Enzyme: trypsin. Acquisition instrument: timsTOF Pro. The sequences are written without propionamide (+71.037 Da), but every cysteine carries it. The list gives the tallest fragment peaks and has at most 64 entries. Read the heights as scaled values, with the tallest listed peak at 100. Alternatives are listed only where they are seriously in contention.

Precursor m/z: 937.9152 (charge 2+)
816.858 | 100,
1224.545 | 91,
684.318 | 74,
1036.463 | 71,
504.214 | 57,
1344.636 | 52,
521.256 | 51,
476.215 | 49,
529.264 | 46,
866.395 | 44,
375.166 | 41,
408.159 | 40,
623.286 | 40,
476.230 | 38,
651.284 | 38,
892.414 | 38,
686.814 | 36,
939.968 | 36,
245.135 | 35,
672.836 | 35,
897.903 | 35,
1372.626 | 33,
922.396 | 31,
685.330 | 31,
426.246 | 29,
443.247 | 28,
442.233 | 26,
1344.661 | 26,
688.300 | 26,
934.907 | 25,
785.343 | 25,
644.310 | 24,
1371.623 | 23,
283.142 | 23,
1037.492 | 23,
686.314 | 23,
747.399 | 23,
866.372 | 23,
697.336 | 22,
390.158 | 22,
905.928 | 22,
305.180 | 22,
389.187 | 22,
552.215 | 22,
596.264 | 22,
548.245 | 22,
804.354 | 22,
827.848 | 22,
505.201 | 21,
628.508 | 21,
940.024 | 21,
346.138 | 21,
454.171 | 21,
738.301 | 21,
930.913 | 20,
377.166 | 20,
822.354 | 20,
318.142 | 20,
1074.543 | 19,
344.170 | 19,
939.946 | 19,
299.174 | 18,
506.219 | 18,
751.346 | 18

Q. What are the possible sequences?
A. SGVMEFSTSGHAYTDTGK
Probability: 0.99

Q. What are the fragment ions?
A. 305.180 -> y3, 375.166 -> b4, 408.159 -> internal MEF, 476.215 -> a5, 504.214 -> b5, 521.256 -> y5, 596.264 -> b12++, 623.286 -> a6, 651.284 -> b6, 684.318 -> y6, 686.314 -> y13++, 686.814 -> y13++ isotope, 738.301 -> b7, 892.414 -> y8, 1036.463 -> y10, 1224.545 -> y12, 1371.623 -> y13, 1372.626 -> y13 isotope

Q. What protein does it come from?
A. Isoform 2 of Non-selective voltage-gated ion channel VDAC3 (VDAC3, Q9Y277-2), residues 37 to 54.

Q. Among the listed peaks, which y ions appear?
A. y3, y5, y6, y8, y10, y12 and y13.

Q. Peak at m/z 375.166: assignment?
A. The peak at m/z 375.166 is the ion b4, which here means the first 4 residues (SGVM), charge 1+.

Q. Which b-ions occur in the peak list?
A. b4, b5, b6, b7 and b12.